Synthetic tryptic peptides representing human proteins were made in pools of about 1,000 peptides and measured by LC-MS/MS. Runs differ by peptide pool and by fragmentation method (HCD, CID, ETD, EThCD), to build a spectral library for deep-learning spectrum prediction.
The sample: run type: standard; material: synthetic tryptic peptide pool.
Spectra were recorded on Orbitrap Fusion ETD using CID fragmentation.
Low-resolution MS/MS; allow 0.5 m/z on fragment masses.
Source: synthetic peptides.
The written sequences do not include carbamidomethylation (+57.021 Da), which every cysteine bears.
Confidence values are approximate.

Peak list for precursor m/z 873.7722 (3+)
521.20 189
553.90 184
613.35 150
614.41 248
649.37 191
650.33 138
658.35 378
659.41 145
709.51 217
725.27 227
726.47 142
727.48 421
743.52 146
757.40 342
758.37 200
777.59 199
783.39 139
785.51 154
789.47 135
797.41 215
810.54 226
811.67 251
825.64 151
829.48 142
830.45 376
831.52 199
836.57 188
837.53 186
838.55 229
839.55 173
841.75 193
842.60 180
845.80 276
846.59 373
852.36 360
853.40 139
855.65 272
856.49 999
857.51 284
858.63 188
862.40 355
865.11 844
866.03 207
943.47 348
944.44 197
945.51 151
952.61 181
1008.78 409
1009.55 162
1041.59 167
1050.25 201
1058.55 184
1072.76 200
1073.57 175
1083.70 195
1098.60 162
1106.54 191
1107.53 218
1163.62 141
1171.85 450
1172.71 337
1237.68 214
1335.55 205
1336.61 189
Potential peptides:
* STTWKLNNLLLNDYWVHNEMK, 0.99
Modified residues: none
Theoretical neutral mass: 2618.2951 Da
Precursor error: -0.1 ppm
Cleavages seen: 10 of 20
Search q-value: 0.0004
Assignments:
521.20,y4
658.35,y5
659.41,y5 13C
757.40,y6
758.37,y6 13C
943.47,y7
944.44,y7 13C
1008.78,y16 2+
1050.25,b17 2+
1058.55,b9
1072.76,y17 2+
1106.54,y8
1171.85,b19 2+
1335.55,y10
1336.61,y10 13C